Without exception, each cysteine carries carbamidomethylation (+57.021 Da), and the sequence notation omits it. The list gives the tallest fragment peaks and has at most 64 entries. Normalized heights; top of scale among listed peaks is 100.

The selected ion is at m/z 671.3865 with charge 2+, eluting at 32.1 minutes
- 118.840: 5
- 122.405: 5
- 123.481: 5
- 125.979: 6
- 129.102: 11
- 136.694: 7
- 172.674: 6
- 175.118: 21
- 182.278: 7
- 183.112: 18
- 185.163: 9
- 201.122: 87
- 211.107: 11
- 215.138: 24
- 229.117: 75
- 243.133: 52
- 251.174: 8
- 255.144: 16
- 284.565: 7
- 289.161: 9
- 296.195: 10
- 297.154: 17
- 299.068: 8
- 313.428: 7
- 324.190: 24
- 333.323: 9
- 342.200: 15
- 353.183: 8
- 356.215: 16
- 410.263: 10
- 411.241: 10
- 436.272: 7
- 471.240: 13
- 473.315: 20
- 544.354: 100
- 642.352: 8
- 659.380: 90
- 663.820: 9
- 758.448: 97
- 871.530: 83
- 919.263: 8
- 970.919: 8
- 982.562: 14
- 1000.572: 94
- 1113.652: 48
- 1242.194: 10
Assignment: EVIELVDAGKLR
P(correct): 0.99
Backbone bonds with an ion: 8 of 11
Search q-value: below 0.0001
Protein: 2,3,4,5-tetrahydropyridine-2,6-dicarboxylate N-succinyltransferase (Fjoh_2524, A5FGW7)
Organism: Flavobacterium johnsoniae
Measured neutral mass: 1340.758 Da
Peak labels: 175.118: y1 | 201.122: a2 | 211.107: b2-H2O | 215.138: internal-IE-CO | 229.117: b2 | 243.133: internal-IE | 324.190: b3-H2O | 342.200: b3 | 356.215: internal-IEL | 436.272: y8(2+) | 471.240: b4 | 473.315: y4 | 544.354: y5 | 642.352: y6-NH3 | 659.380: y6 | 758.448: y7 | 871.530: y8 | 982.562: y9-H2O | 1000.572: y9 | 1113.652: y10

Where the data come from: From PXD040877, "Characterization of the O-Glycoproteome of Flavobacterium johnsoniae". The sample originates from Flavobacterium johnsoniae UW101. Sample details: strain: UW101; material: soluble fraction; extract: SDS-PAGE gel bands, trypsin digest. Enzyme used for proteolysis: trypsin. Measured on Orbitrap Fusion Lumos.